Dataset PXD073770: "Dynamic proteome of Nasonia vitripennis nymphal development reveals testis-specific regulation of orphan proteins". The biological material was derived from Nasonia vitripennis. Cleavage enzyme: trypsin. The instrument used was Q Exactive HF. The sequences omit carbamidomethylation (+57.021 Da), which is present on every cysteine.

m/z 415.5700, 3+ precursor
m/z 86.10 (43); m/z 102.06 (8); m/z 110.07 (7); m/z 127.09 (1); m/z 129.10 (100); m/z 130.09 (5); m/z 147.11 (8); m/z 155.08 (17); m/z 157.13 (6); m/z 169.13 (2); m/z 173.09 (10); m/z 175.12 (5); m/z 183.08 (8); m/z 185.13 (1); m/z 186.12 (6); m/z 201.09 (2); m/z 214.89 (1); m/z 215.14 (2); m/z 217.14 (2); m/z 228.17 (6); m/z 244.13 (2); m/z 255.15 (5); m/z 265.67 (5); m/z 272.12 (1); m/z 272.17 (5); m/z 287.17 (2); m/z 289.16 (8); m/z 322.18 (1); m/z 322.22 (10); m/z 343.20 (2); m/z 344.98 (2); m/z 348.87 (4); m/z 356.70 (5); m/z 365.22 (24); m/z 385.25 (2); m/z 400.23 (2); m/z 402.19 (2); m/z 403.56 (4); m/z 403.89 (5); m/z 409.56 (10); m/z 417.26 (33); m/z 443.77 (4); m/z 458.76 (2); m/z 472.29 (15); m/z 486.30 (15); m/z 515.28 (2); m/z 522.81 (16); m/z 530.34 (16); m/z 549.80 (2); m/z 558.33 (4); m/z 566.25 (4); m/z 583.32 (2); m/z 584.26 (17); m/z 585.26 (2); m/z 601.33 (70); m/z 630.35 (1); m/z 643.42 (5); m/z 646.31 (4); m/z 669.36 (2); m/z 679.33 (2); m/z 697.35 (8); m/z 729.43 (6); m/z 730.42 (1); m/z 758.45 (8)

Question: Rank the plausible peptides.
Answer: EATGKDLINRK
Certainty: almost certain, 99%

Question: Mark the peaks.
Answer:
y1-H2O	129.10
L/I immonium	86.10
y3	417.26
b6-H2O	584.26
y9++	522.81
y4	530.34
y8++	472.29
precursor-H2O+++	409.56
a2	173.09
y5++	322.22
b2-H2O	183.08
y1	147.11
y6	758.45
b7-H2O	697.35
a1	102.06
int GK	186.12
y5	643.42
y1-NH3	130.09
y4++	265.67
y7++	443.77
y10++	558.33
y9+++	348.87
y3-NH3	400.23
b2	201.09
b10++	549.80
b5++	244.13
int TGK	287.17